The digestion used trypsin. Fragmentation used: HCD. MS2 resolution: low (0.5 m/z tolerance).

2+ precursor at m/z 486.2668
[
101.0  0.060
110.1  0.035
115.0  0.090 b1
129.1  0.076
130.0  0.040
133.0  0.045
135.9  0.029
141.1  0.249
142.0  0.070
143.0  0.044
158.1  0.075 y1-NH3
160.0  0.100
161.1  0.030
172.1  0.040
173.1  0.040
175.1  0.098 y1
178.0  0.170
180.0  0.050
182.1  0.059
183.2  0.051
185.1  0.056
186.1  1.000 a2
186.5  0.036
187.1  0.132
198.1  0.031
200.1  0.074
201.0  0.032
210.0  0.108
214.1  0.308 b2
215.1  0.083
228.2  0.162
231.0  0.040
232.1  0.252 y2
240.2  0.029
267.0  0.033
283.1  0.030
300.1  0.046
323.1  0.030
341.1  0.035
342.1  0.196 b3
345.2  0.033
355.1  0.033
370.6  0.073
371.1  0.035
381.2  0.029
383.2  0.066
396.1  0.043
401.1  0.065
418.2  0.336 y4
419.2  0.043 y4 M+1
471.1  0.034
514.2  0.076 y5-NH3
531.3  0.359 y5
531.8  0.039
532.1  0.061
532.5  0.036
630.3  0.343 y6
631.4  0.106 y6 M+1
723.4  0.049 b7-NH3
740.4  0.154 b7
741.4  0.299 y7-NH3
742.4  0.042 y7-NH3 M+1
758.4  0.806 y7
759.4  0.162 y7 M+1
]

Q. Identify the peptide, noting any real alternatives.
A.
1. (cam)-GVQVLGEGR (0.85)

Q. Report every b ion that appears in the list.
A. b1, b2, b3 and b7.

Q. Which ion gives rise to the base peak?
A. m/z 186.1 corresponds to a2, i.e. the first 2 residues (GV), charge 1+, minus CO.

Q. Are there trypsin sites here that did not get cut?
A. Missed sites: 0.